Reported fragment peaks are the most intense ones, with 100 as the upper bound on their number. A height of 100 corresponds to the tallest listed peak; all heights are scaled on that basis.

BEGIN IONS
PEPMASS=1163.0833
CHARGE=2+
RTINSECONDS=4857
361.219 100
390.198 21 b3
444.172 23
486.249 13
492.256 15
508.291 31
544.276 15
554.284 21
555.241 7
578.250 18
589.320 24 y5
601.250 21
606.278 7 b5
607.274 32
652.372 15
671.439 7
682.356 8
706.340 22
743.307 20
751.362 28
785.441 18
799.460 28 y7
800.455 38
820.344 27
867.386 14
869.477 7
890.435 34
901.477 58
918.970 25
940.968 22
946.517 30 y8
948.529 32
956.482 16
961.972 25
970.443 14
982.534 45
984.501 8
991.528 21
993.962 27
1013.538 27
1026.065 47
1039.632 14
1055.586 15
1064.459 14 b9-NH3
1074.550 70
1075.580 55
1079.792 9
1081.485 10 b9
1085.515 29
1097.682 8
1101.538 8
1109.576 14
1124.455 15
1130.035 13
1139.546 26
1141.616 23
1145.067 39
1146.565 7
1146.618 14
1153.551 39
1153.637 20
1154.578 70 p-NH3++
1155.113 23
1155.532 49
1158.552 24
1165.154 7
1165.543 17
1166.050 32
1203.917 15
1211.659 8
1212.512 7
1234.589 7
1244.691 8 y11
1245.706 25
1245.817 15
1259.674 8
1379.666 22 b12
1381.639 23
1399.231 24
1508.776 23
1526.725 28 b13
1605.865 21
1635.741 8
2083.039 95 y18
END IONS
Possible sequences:
1. ELFTDVDNFGIQFPLDLDVK (0.90)
Modifications: none | Chemical formula: C108H161N23O34 | Precursor error: -2.4 ppm | Explained intensity: 18% | Cleavages seen: 7 of 19 | Source protein: Phospholipid scramblase 2 (PLSCR2, Q3ZBG9) | Residues: 251-270 | Order not shown by the fragments: E1-L2, T4-D5, V6-F9, G10-Q12, P14-L15, D16-K20

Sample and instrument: The sample under study is from Bos taurus. Experimental condition: material: feces; setting: rewilded free-ranging herd, forest and coastal foraging; extract: microbial cell protein, in-gel tryptic digest. Proteolysis: trypsin. The data come from timsTOF Pro.